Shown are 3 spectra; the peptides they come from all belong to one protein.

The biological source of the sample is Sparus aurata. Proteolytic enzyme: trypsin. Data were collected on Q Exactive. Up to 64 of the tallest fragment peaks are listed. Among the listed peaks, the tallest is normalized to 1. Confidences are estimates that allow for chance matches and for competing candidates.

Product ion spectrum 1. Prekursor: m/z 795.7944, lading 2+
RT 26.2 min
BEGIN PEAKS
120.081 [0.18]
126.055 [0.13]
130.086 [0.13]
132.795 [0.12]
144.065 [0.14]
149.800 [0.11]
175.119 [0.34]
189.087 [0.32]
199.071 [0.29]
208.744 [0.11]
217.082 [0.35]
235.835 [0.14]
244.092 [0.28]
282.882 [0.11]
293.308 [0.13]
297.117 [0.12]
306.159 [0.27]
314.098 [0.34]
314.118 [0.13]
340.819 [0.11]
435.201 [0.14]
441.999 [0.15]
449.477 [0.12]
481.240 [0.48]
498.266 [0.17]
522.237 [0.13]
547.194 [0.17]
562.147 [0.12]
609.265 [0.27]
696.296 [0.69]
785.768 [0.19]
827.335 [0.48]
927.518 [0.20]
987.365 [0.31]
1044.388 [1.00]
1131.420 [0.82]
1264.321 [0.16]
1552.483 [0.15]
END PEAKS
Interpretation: DTDQSGC[+57.0215]MSSSEMR
Estimated confidence: 0.99
Next best: none in contention
Fragment assignments: y1 = 175.119; a2 = 189.087; b2-H2O = 199.071; b2 = 217.082; int(DQ) = 244.092; y2 = 306.159; b3-H2O = 314.098; y3 = 435.201; y4 = 522.237; b5 = 547.194; y5 = 609.265; y6 = 696.296; y7 = 827.335; y8 = 987.365; y9 = 1044.388; y10 = 1131.420

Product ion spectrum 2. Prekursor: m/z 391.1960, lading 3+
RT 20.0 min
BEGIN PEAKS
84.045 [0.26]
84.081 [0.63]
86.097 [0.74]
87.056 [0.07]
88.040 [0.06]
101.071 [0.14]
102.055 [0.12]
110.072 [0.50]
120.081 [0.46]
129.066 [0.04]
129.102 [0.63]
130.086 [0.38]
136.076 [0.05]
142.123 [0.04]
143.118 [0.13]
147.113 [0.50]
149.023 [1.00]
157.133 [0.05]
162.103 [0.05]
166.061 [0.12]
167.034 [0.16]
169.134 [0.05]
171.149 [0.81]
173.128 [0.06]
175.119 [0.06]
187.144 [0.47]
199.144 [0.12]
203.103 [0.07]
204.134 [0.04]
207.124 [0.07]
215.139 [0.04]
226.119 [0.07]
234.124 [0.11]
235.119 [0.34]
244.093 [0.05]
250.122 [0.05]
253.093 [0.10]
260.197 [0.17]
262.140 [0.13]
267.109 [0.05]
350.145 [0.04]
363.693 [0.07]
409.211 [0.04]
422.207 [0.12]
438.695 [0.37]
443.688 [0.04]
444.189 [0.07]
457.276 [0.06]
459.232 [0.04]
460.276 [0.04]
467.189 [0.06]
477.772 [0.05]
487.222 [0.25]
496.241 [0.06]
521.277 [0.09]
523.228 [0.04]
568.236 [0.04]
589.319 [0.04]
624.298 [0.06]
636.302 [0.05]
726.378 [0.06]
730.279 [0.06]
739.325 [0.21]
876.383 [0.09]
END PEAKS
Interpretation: VVPHDQSFDK
Estimated confidence: 0.99
Next best: none in contention
Fragment assignments: immonium Q-NH3 = 84.045; immonium K-NH3 = 84.081; immonium D = 88.040; immonium Q = 101.071; immonium H = 110.072; immonium F = 120.081; y1-H2O = 129.102; y1-NH3 = 130.086; y1 = 147.113; a2 = 171.149; b2 = 199.144; y2 = 262.140; int(PHD) = 350.145; y3 = 409.211; y7^2 = 438.695; y8^2 = 487.222; y4 = 496.241; y5 = 624.298; y6 = 739.325; y7 = 876.383

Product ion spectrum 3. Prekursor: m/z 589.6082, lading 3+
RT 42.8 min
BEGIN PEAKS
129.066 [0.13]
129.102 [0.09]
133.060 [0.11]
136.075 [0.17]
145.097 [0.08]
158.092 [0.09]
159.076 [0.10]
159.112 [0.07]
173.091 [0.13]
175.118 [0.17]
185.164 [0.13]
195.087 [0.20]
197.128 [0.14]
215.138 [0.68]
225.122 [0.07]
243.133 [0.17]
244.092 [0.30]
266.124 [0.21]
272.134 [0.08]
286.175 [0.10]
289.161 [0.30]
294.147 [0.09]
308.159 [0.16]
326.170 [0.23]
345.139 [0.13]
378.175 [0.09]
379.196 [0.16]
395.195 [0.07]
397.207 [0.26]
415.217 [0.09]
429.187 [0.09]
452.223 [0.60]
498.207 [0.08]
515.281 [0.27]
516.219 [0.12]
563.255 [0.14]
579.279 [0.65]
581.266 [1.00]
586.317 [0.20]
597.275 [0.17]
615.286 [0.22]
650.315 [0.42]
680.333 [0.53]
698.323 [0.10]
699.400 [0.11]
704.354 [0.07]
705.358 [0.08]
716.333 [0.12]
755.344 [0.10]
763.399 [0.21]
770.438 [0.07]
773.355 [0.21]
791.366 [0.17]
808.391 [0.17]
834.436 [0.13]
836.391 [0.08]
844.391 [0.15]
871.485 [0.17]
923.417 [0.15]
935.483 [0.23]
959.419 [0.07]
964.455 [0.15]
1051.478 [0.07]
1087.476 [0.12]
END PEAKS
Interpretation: GHAYSVTGADQVEYGGR
Estimated confidence: 0.99
Next best: none in contention
Fragment assignments: int(GA) = 129.066; immonium Y = 136.075; y1-NH3 = 158.092; int(TG) = 159.076; y1 = 175.118; b2 = 195.087; int(DQ) = 244.092; b3 = 266.124; y3-NH3 = 272.134; y3 = 289.161; int(TGAD) = 345.139; b8-H2O^2 = 378.175; b4 = 429.187; y4 = 452.223; b5-H2O = 498.207; b5 = 516.219; y5-H2O = 563.255; y5 = 581.266; b6-H2O = 597.275; b6 = 615.286; y6 = 680.333; b7-H2O = 698.323; b7 = 716.333; b8-H2O = 755.344; b8 = 773.355; y7-NH3 = 791.366; y7 = 808.391; b9 = 844.391; y8 = 923.417; b10 = 959.419; y10 = 1051.478; b11 = 1087.476
Another precursor seems to contribute: EITALAPSTM[+15.9949]K, 2+, precursor 589.31. Ions: b2 = 243.133; y2 = 294.147; y3 = 395.195; b4 = 415.217; y5 = 579.279; y6 = 650.315; y7 = 763.399; y8 = 834.436; y9 = 935.483

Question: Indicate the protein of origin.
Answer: Calpain-2 catalytic subunit (LOC115597147, A0A671YMV5).

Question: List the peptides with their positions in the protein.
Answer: VVPHDQSFDK (124-133), GHAYSVTGADQVEYGGR (261-277), DTDQSGCMSSSEMR (615-628).

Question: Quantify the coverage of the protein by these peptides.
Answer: The covered part amounts to 41 of 700 residues (6%).